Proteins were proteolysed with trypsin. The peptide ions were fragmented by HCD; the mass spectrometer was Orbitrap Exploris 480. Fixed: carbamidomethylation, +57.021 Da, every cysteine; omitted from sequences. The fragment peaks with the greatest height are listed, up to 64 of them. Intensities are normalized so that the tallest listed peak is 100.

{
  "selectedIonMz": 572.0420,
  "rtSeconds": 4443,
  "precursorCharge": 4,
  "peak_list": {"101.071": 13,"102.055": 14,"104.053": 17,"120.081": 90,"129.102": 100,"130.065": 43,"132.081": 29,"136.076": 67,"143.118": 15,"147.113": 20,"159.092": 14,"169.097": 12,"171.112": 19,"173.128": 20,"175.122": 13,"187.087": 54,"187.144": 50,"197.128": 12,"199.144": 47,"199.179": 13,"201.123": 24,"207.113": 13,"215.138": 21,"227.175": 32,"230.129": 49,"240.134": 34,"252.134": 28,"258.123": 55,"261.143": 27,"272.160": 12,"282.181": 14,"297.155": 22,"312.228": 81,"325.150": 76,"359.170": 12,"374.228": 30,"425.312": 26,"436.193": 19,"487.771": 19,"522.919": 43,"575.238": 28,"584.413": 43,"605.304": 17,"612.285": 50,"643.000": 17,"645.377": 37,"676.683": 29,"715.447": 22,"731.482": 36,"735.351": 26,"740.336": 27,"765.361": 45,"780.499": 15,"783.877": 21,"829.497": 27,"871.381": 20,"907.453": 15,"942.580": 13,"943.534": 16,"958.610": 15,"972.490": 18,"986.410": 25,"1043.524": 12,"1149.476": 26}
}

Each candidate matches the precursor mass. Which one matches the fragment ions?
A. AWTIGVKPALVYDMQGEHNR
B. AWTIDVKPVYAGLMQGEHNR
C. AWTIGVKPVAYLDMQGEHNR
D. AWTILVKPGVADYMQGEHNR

A, sequence AWTIGVKPALVYDMQGEHNR. How many b and y ions match? 15 for A, 11 for B, 13 for C and 13 for D.

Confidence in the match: 0.99
Explained peaks: imm(Q) 101.07 | imm(E) 102.06 | imm(M) 104.05 | imm(Y) 136.08 | imm(W) 159.09 | y1 175.12 | a2 230.13 | b2 258.12 | int TIG 272.16 | int PAL 282.18 | b3 359.17 | y7²⁺ 436.19 | y9²⁺ 575.24 | y16³⁺ 605.30 | y5 612.29 | y17³⁺ 643.00 | y18³⁺ 676.68 | y6 740.34 | y13²⁺ 765.36 | y7 871.38 | y16²⁺ 907.45 | y8 986.41 | y9 1149.48